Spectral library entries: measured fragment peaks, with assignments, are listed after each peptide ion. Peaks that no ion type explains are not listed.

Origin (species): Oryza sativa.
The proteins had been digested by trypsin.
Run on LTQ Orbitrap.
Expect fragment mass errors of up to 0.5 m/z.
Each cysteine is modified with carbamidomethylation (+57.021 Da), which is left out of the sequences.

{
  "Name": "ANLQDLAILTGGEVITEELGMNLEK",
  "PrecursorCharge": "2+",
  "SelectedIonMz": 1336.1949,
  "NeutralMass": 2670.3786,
  "mz": [503.29,638.25,691.16,692.25,709.30,804.17,805.12,821.35,839.19,933.23,935.25,952.48,964.16,1035.28,1036.42,1053.46,1062.46,1163.41,1164.39,1259.25,1276.42,1277.29,1296.54,1375.48,1376.51,1378.55,1395.51,1396.36,1491.48,1504.61,1505.63,1508.41,1509.60,1561.46,1562.64,1591.59,1618.46,1619.53,1702.55,1703.64,1719.44,1720.52,1738.47,1815.84,1832.60,1833.58,1945.71,1946.65,1963.71,1980.67,1981.74],
  "rel": [0.087,0.130,0.381,0.061,0.125,0.140,0.087,0.151,0.160,0.237,0.172,0.155,0.077,0.092,0.355,0.069,0.329,0.528,0.347,0.053,0.558,0.219,0.174,0.268,0.163,0.146,0.163,0.078,0.138,0.121,0.105,0.314,0.131,0.249,0.172,0.065,1.000,0.566,0.072,0.055,0.748,0.722,0.089,0.062,0.672,0.665,0.366,0.276,0.099,0.319,0.150],
  "annotation": ["y4","b6-NH3","y6","y6 isotope","b7-NH3","y7","y7 isotope","b8-H2O","b8","y8","b9-NH3","b9","y18-H2O^2","b10-H2O","b10-NH3","b10","y9","y10","y10 isotope","y11-NH3","y11","y11 isotope","b13","y12","y12 isotope","b14-NH3","b14","b14 isotope","b15-NH3","y13","y13 isotope","b15","b15 isotope","y14","y14 isotope","b16-H2O","y15","y15 isotope","y16-NH3","y16-NH3 isotope","y16","y16 isotope","b17","y17-NH3","y17","y17 isotope","y18","y18 isotope","b19-NH3","b19","b19 isotope"]
}
Certainty: 99%

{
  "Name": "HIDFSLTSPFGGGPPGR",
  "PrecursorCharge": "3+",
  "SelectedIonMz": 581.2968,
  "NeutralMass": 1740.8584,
  "mz": [372.74,407.73,421.30,426.23,442.11,451.29,464.78,483.41,513.30,515.49,540.20,564.25,597.32,601.89,630.17,649.90,658.80,707.46,713.38,814.29,841.32,883.33,901.49,928.58],
  "rel": [0.074,0.117,0.906,0.405,0.519,0.080,0.312,0.146,0.050,0.235,0.296,0.319,0.469,0.374,0.433,0.145,1.000,0.148,0.171,0.152,0.869,0.178,0.840,0.162],
  "annotation": ["y8^2","b7^2","y9^2","y4","b8-H2O^2","b8^2","y10^2","y5","b4","y11^2","y6","b10-H2O^2","y7","b11^2","b12^2","b13-H2O^2","b13^2","b14^2","b6","b7","y9","b8-H2O","b8","y10"]
}
Certainty: 99%

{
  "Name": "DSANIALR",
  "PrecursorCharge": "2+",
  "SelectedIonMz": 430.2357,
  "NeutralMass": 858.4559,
  "mz": [157.06,175.20,185.07,202.99,256.12,273.97,288.30,329.61,341.17,359.31,370.17,388.25,421.31,472.32,473.37,483.07,484.08,501.31,572.13,586.34,587.27,657.41,658.37,668.26,685.28],
  "rel": [0.021,0.151,0.048,0.131,0.129,0.044,0.218,0.165,0.030,0.950,0.037,0.087,1.000,0.293,0.040,0.129,0.149,0.322,0.100,0.422,0.037,0.402,0.108,0.058,0.135],
  "annotation": ["y1-H2O","y1","b2-H2O","b2","b3-H2O","b3","y2","y6^2","y3-H2O","y3","b4-H2O","b4","prec-H2O^2","y4","y4 isotope","b5-H2O","b5-NH3","b5","b6","y5","y5 isotope","y6","y6 isotope","b7-NH3","b7"]
}
Certainty: 99%